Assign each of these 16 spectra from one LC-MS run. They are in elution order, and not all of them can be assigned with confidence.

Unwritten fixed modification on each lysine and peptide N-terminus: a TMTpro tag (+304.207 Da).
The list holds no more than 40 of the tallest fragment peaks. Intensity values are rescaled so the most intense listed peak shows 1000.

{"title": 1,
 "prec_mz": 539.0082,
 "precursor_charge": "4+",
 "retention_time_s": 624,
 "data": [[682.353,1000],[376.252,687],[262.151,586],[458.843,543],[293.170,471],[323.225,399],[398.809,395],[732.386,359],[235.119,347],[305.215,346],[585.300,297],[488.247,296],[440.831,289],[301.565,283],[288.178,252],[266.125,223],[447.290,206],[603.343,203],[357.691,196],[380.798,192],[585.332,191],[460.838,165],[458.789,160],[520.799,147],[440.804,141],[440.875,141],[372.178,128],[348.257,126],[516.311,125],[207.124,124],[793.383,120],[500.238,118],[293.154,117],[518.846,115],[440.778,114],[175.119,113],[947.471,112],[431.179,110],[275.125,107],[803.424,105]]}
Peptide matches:
- AAS[Phospho]SEAAPHHQPPPESR (moderate, 70%)
- AASS[Phospho]EAAPHHQPPPESR (very weak, 25%)
Peak assignments for the leading candidate: 175.119 y1, 207.124 int PH-CO, 235.119 int PH, 262.151 y2, 266.125 int HQ, 275.125 int HH, 293.154 y5²⁺, 305.215 whole tag, 348.257 a1, 372.178 int PHH, 376.252 b1, 447.290 b2, 488.247 y4, 500.238 int PHHQ, 516.311 b3-H3PO4, 585.300 y5, 603.343 b4-H3PO4, 682.353 y6, 732.386 b5-H3PO4, 793.383 y7-NH3, 803.424 b6-H3PO4, 947.471 y8

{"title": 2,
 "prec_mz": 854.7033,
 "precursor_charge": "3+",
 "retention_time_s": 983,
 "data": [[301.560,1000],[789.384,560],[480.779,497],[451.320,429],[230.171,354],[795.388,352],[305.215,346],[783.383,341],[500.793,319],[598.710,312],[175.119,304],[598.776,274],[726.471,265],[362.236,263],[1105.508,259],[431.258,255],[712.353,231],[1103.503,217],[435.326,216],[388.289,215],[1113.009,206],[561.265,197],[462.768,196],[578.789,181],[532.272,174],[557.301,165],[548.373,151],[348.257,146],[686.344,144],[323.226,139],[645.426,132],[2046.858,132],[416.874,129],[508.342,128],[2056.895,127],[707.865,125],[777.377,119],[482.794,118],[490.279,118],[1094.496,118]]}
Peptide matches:
- GS[Phospho]GS[Phospho]EQEGEEEEGGERK (strong, 90%)
Peak assignments: 305.215 whole tag, 362.236 b1, 431.258 b2-H3PO4, 451.320 y1, 490.279 y6²⁺, 712.353 y10²⁺

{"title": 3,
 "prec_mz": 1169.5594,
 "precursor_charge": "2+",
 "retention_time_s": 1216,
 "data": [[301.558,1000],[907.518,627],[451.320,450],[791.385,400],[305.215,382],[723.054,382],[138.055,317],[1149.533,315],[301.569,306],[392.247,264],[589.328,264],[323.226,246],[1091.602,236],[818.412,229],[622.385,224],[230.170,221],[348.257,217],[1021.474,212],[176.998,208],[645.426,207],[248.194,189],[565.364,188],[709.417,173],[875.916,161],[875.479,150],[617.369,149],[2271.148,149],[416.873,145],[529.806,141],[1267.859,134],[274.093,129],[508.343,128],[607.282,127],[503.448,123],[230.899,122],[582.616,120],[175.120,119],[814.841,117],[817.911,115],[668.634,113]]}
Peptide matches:
- SQS[Phospho]SDTEQPSPTSGGGK (weak, 60%)
- SQSS[Phospho]DTEQPSPTSGGGK (very weak, 35%)
Peak assignments for the leading candidate: 305.215 whole tag, 392.247 b1, 451.320 y1, 508.343 y2, 565.364 y3, 589.328 b3-H3PO4, 622.385 y4, 709.417 y5, 791.385 b5-H3PO4, 907.518 y7, 1021.474 b7-H3PO4, 1091.602 y9, 1149.533 b8-H3PO4

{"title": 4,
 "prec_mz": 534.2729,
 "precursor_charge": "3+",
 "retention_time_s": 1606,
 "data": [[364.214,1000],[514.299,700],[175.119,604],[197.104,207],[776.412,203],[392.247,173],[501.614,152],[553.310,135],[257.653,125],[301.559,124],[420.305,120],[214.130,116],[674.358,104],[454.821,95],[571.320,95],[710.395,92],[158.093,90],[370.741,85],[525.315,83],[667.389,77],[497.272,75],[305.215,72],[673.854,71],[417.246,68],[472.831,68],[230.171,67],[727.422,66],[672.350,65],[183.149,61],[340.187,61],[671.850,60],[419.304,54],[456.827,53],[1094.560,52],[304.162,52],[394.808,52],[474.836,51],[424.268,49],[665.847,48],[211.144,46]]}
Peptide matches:
- SIS[Phospho]SDGRPLER (weak, 60%)
- SISS[Phospho]DGRPLER (very weak, 35%)
Peak assignments for the leading candidate: 158.093 y1-NH3, 175.119 y1, 183.149 int PL-CO, 211.144 int PL, 214.130 int GR, 257.653 y4²⁺, 304.162 y2, 305.215 whole tag, 340.187 int PLE, 364.214 y6²⁺, 392.247 b1, 417.246 y3, 424.268 int GRPL, 497.272 y4-NH3, 501.614 precursor-H3PO4³⁺, 514.299 y4, 710.395 y6-NH3, 727.422 y6, 776.412 b5-H3PO4

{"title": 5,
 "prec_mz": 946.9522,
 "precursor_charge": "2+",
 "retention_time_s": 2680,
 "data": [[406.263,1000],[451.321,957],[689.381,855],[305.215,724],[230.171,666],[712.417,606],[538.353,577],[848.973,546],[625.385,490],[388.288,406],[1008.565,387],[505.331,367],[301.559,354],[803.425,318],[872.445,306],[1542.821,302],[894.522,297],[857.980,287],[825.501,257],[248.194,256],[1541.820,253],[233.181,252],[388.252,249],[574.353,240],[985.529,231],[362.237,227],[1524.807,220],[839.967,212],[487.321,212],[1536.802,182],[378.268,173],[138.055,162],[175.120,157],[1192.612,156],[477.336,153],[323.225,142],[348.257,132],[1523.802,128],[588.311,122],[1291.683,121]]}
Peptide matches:
- TVS[Phospho]DNS[Phospho]LSSSK (very strong, 99%)
Peak assignments: 305.215 whole tag, 378.268 a1, 406.263 b1, 451.321 y1, 477.336 a2, 487.321 b2-H2O, 505.331 b2, 538.353 y2, 574.353 b3-H3PO4, 625.385 y3, 689.381 b4-H3PO4, 712.417 y4, 803.425 b5-H3PO4, 825.501 y5, 894.522 y6-H3PO4, 1008.565 y7-H3PO4

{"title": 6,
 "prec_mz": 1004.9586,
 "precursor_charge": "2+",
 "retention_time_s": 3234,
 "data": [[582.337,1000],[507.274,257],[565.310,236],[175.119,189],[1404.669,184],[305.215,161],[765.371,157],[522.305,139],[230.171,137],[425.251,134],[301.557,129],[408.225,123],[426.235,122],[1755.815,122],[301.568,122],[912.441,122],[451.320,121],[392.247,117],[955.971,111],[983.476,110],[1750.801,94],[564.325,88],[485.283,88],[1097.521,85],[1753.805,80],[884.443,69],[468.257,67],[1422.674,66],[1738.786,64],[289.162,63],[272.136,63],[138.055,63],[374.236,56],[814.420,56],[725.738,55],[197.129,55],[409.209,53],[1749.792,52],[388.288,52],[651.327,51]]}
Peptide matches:
- SDGSNFANYS[Phospho]PPVNR (very strong, 99%)
Peak assignments: 175.119 y1, 197.129 int PV, 272.136 y2-NH3, 289.162 y2, 305.215 whole tag, 392.247 b1, 408.225 int PPVN, 468.257 y4-NH3, 485.283 y4, 507.274 b2, 565.310 y5-NH3, 582.337 y5, 651.327 b4, 765.371 b5, 814.420 y7-H3PO4, 884.443 a6, 912.441 b6, 955.971 precursor-H3PO4²⁺, 983.476 b7, 1097.521 b8, 1404.669 y13-H3PO4

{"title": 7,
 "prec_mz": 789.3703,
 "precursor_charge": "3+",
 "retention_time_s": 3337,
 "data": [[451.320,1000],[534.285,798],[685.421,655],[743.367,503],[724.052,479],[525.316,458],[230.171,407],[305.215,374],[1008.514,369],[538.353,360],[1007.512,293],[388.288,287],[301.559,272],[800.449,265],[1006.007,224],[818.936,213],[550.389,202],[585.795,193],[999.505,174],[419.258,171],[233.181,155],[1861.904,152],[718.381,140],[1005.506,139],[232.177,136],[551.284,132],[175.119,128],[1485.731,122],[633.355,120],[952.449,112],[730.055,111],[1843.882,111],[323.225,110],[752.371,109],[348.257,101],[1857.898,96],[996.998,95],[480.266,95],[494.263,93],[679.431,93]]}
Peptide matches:
- NDVS[Phospho]RENS[Phospho]TVDFSK (weak, 50%)
- NDVS[Phospho]RENST[Phospho]VDFSK (weak, 45%)
Peak assignments for the leading candidate: 305.215 whole tag, 419.258 b1, 451.320 y1, 494.263 b6-H3PO4²⁺, 534.285 b2, 538.353 y2, 551.284 b7-H3PO4²⁺, 633.355 b3, 685.421 y3, 800.449 y4

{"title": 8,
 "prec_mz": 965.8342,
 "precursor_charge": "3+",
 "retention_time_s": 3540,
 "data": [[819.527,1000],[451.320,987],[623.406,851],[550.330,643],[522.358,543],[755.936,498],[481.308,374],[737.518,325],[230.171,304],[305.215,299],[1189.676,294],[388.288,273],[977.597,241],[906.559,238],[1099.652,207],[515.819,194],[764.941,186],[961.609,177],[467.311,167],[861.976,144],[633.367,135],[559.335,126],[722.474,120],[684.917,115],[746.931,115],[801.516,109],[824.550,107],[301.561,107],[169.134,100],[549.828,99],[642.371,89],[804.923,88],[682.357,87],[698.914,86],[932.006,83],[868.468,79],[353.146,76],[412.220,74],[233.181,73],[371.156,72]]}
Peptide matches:
- KSHS[Phospho]SPS[Phospho]LNPDASPVTAK (moderate, 70%)
- KSHSS[Phospho]PS[Phospho]LNPDASPVTAK (very weak, 15%)
- KSHS[Phospho]S[Phospho]PSLNPDASPVTAK (very weak, 10%)
Peak assignments for the leading candidate: 305.215 whole tag, 371.156 int PDAS, 451.320 y1, 481.308 b3²⁺, 515.819 b4-H3PO4²⁺, 522.358 y2, 559.335 b5-H3PO4²⁺, 623.406 y3, 722.474 y4, 737.518 b1, 801.516 y5-H2O, 804.923 b9-H3PO4²⁺, 819.527 y5, 824.550 b2, 906.559 y6, 961.609 b3, 977.597 y7, 1189.676 y9

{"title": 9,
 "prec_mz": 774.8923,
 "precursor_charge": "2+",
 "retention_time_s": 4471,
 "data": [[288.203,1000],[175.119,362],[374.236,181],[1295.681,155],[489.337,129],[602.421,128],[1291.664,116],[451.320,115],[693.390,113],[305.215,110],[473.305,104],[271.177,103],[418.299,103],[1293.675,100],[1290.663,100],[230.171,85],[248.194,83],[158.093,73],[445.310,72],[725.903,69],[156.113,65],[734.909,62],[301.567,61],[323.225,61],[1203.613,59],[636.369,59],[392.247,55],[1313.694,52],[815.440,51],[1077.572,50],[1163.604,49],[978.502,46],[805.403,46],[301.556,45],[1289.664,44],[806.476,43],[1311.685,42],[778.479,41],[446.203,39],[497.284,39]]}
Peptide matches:
- S[Phospho]VYGLQNDIR (very strong, 99%)
Peak assignments: 158.093 y1-NH3, 175.119 y1, 271.177 y2-NH3, 288.203 y2, 305.215 whole tag, 473.305 b2-H3PO4, 636.369 b3-H3PO4, 693.390 b4-H3PO4, 725.903 precursor-H3PO4²⁺, 806.476 b5-H3PO4, 815.440 y7, 978.502 y8, 1077.572 y9, 1163.604 b8-H3PO4

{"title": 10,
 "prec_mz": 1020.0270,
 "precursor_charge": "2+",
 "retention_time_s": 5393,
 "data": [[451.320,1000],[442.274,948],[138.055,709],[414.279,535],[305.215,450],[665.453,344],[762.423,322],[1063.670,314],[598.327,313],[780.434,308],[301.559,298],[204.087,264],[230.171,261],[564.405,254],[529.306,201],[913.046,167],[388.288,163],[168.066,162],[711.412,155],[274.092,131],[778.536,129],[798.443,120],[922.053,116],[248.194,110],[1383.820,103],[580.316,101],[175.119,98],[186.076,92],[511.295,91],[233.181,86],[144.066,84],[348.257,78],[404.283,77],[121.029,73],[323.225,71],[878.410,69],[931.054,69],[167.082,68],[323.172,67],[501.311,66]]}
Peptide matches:
- HSS[Phospho]IS[Phospho]PSTLTLK (strong, 85%)
Peak assignments: 305.215 whole tag, 414.279 a1, 442.274 b1, 451.320 y1, 501.311 a2, 511.295 b2-H2O, 529.306 b2, 564.405 y2, 598.327 b3-H3PO4, 665.453 y3, 711.412 b4-H3PO4, 778.536 y4, 878.410 b5-H3PO4, 1063.670 y7

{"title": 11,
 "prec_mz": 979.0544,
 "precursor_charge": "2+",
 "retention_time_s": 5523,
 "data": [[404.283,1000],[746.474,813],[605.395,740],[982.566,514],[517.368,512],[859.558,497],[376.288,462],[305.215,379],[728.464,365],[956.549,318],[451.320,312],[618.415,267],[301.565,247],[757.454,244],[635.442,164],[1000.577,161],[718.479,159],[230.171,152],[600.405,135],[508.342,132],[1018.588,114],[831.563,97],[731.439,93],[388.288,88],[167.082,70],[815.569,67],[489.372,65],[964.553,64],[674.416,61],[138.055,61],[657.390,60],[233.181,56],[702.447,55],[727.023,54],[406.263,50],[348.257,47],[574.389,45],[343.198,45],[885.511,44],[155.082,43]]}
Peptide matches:
- VITQIPGATS[Phospho]PGK (strong, 90%)
- VITQIPGAT[Phospho]SPGK (very weak, 5%)
Peak assignments for the leading candidate: 155.082 int PG, 305.215 whole tag, 343.198 int ITQ, 376.288 a1, 404.283 b1, 451.320 y1, 489.372 a2, 508.342 y2, 517.368 b2, 600.405 b3-H2O, 605.395 y3, 618.415 b3, 674.416 y4-H3PO4, 718.479 a4, 728.464 b4-H2O, 746.474 b4, 831.563 a5, 859.558 b5, 1000.577 y8-H3PO4

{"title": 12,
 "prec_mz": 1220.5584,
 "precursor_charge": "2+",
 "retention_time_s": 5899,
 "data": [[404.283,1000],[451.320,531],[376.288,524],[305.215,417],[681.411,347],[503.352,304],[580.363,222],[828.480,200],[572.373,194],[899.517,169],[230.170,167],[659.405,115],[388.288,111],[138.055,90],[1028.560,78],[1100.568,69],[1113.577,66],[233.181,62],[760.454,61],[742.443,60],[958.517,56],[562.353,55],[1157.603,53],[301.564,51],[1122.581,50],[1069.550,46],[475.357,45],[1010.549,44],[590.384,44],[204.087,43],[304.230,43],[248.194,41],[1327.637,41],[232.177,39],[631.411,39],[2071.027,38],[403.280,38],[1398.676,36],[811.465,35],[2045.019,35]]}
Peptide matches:
- VVSS[Phospho]TS[Phospho]EEEEAFTEK (moderate, 65%)
- VVSST[Phospho]S[Phospho]EEEEAFTEK (very weak, 20%)
- VVS[Phospho]STS[Phospho]EEEEAFTEK (very weak, 10%)
Peak assignments for the leading candidate: 305.215 whole tag, 376.288 a1, 404.283 b1, 451.320 y1, 475.357 a2, 503.352 b2, 562.353 y2-H2O, 572.373 b3-H2O, 580.363 y2, 590.384 b3, 659.405 b4-H3PO4, 681.411 y3, 760.454 b5-H3PO4, 828.480 y4, 899.517 y5, 1010.549 y6-H2O, 1028.560 y6, 1157.603 y7

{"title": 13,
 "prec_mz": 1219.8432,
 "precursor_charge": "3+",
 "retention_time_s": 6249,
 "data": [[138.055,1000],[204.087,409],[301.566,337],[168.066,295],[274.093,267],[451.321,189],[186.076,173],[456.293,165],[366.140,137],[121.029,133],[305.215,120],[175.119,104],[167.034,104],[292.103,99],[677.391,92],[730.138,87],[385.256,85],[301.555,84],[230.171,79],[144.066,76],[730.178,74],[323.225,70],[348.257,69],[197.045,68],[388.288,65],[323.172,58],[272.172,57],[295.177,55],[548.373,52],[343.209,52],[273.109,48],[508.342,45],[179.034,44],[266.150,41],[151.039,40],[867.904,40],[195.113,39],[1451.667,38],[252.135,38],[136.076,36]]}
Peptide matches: unidentified

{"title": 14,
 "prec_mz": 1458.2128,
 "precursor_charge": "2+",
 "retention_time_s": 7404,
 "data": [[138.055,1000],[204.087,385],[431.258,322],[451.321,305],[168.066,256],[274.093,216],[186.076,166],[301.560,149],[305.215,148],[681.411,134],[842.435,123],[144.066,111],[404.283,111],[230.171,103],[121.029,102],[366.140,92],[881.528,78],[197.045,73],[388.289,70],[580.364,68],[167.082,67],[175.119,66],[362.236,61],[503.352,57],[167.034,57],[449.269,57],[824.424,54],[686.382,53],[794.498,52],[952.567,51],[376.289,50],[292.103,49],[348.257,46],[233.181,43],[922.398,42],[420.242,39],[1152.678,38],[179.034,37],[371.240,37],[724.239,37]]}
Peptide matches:
- GS[Phospho]PTGSS[Phospho]PNNASELSLASLTEK (very weak, 25%)
- GS[Phospho]PTGSSPNNAS[Phospho]ELSLASLTEK (very weak, 15%)
- GSPTGSS[Phospho]PNNAS[Phospho]ELSLASLTEK (very weak, 10%)
- GS[Phospho]PTGS[Phospho]SPNNASELSLASLTEK (very weak, 10%)
Peak assignments for the leading candidate: 305.215 whole tag, 362.236 b1, 431.258 b2-H3PO4, 451.321 y1, 580.364 y2, 681.411 y3, 686.382 b5-H3PO4, 794.498 y4, 881.528 y5, 952.567 y6, 1152.678 y8

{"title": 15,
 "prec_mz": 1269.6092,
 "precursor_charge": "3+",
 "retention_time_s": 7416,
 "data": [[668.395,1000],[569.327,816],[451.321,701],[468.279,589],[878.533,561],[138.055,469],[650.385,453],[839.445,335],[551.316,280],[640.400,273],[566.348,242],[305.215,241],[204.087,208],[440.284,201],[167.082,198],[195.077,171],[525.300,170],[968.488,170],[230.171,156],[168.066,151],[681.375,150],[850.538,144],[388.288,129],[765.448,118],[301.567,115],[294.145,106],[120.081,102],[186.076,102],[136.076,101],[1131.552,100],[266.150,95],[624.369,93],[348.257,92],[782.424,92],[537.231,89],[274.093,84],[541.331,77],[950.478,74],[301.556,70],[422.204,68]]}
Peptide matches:
- YTVPLPS[Phospho]PVQDSENLSGESGSFYEGTDDK (moderate, 70%)
- YTVPLPSPVQDSENLSGES[Phospho]GSFYEGTDDK (very weak, 5%)
Peak assignments for the leading candidate: 120.081 Imm-F, 136.076 Imm-Y, 305.215 whole tag, 440.284 a1, 451.321 y1, 468.279 b1, 541.331 a2, 551.316 b2-H2O, 566.348 y2, 569.327 b2, 640.400 a3, 650.385 b3-H2O, 668.395 b3, 681.375 y3, 765.448 b4, 782.424 y4, 839.445 y5, 850.538 a5, 878.533 b5, 950.478 y6-H2O, 968.488 y6, 1131.552 y7

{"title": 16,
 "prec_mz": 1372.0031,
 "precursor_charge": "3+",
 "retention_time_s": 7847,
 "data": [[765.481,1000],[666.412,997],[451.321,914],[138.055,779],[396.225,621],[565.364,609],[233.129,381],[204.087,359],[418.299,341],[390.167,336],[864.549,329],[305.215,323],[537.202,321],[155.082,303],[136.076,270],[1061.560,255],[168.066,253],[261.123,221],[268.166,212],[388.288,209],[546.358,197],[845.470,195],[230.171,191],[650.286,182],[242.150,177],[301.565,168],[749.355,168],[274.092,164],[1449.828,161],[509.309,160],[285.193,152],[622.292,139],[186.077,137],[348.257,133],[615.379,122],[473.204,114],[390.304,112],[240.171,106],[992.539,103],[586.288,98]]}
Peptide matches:
- LQS[Phospho]TEFS[Phospho]PSGSEAGSPGLQIYPYEM[Oxidation]LVVTNK (weak, 50%)
- LQST[Phospho]EFS[Phospho]PSGSEAGSPGLQIYPYEM[Oxidation]LVVTNK (very weak, 10%)
- LQS[Phospho]TEFSPSGSEAGS[Phospho]PGLQIYPYEM[Oxidation]LVVTNK (very weak, 10%)
Peak assignments for the leading candidate: 136.076 Imm-Y, 155.082 int PG, 233.129 int YP-CO, 242.150 int LQ, 261.123 int YP, 268.166 int PGL, 305.215 whole tag, 390.167 int PYE, 390.304 a1, 396.225 int PGLQ, 418.299 b1, 451.321 y1, 509.309 int PGLQI, 537.202 int PYEM[Oxidation], 546.358 b2, 565.364 y2, 615.379 b3-H3PO4, 650.286 int PYEM[Oxidation]L, 666.412 y3, 749.355 int PYEM[Oxidation]LV, 765.481 y4, 845.470 b5-H3PO4, 864.549 y5, 992.539 b6-H3PO4, 1449.828 y10-CH4SO

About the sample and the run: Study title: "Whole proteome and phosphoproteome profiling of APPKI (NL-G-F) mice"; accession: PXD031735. The sample under study is from Mus musculus. Sample details: material: brain. Protease for the digest: trypsin. Instrument: Q Exactive HF; fragmentation: HCD.